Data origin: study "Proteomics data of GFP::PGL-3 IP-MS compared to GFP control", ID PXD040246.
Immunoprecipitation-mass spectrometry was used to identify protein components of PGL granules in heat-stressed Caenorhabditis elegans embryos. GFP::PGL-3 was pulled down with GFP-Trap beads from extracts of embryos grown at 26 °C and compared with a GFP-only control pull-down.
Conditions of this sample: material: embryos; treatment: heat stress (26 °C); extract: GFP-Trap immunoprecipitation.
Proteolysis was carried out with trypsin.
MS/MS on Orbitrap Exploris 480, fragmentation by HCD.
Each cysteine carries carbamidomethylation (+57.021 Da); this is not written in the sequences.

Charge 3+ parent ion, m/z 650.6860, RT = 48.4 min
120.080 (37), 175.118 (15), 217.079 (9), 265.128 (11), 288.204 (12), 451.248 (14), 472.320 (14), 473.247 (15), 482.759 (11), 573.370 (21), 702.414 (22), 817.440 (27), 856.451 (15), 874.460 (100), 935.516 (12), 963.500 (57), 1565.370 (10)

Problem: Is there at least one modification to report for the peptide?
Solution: No modifications to list.

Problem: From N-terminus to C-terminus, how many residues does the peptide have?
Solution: Its length is 17 residues.

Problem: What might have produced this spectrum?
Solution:
- FFRPLTSNIGDETAILR, probability 99%

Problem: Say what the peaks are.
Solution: y1+ at 175.12, y2+ at 288.20, y4+ at 472.32, y5+ at 573.37, y6+ at 702.41, y7+ at 817.44, y8+ at 874.46, b3+ at 451.25, b8+ at 963.50, y8-H2O+ at 856.45, b8-H2O++ at 473.25, F immonium at 120.08

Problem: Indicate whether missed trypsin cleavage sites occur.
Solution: None present.

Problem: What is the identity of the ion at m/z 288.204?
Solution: m/z 288.204: y2+, the last 2 residues (LR), charge 1+.

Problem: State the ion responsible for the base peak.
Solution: It is y8+ at m/z 874.460: the last 8 residues (GDETAILR), charge 1+.